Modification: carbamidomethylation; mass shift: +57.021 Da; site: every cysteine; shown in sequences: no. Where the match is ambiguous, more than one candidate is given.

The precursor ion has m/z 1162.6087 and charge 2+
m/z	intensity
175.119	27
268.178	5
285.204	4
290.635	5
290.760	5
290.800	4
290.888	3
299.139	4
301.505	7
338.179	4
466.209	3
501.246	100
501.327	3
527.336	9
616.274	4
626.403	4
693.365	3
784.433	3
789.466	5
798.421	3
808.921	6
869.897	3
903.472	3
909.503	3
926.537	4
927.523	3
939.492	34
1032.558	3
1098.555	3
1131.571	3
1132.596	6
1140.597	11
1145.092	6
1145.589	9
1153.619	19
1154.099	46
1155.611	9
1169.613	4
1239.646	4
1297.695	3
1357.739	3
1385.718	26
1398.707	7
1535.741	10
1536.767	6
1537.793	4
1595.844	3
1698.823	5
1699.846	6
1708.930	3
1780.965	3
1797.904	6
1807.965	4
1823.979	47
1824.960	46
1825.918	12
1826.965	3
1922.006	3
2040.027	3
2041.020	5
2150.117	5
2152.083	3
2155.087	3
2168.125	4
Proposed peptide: KRLEVYHTQTEPIIDYYR
Conf.: confident
Also possible: none
Mods: none | Molecular formula: C106H162N28O31 | Mass error: +2.9 ppm | Share of listed intensity explained: 68% | From protein: Adenylate kinase (adk, A0ABY6IA72) | Protein's organism: Streptomyces peucetius | Observed mass: 2323.203 Da
Marked peaks: 175.119 = y1, 268.178 = b2-NH3, 285.204 = b2, 338.179 = y2, 501.246 = y3, 527.336 = b4, 616.274 = y4, 626.403 = b5, 693.365 = b11++, 789.466 = b6, 798.421 = b13++, 903.472 = b15-H2O++, 909.503 = b7-NH3, 926.537 = b7, 939.492 = y7, 1098.555 = y17++, 1153.619 = p-H2O++, 1154.099 = p-NH3++, 1155.611 = b9, 1239.646 = b10-NH3, 1385.718 = b11, 1398.707 = y11, 1535.741 = y12, 1595.844 = b13, 1698.823 = y13, 1708.930 = b14, 1797.904 = y14, 1823.979 = b15, 2040.027 = y16, 2041.020 = y16 iso1, 2150.117 = b17

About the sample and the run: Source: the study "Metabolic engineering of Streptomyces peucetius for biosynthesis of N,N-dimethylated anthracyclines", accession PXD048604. Sample origin: Streptomyces peucetius subsp. caesius. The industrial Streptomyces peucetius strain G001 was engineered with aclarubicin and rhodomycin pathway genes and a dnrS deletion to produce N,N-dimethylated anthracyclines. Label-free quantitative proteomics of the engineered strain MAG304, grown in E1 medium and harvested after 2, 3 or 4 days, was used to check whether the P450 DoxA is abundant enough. Enzyme: trypsin. The fragmentation method was HCD, and the measurements were made on Q Exactive HF.